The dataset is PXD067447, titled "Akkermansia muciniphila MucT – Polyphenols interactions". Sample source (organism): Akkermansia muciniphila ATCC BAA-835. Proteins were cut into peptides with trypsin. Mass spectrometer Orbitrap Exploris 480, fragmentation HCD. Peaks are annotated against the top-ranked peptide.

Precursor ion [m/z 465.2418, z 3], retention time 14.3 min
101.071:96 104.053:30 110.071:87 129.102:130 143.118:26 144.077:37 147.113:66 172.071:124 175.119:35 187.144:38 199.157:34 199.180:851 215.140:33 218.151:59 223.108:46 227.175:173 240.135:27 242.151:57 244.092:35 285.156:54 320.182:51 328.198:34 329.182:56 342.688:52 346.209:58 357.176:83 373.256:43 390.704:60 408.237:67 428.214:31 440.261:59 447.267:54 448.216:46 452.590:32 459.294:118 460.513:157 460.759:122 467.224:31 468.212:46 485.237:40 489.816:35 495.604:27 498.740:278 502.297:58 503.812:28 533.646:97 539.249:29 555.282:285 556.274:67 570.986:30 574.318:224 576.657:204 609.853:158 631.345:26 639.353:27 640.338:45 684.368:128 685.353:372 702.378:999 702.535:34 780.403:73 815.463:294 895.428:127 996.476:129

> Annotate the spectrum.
[(147.113, "y1 +K"), (780.403, "y6"), (390.704, "y6 2+"), (895.428, "y7 +D"), (448.216, "y7 2+"), (996.476, "y8 +T"), (498.740, "y8 2+"), (555.282, "y9 2+ +I"), (640.338, "y11 2+ +GI"), (172.071, "b2 +NG"), (285.156, "b3 +I"), (129.102, "y1-H2O"), (144.077, "a2"), (101.071, "immonium Q")]

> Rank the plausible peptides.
{"NGIITDGERYQK": 0.99}
Likely co-fragmented peptide: IIQDLQAK [z=2] - y2 218.151, b2 227.175, y3 346.209, y4 459.294, y5 574.318, y6 702.378, y7 815.463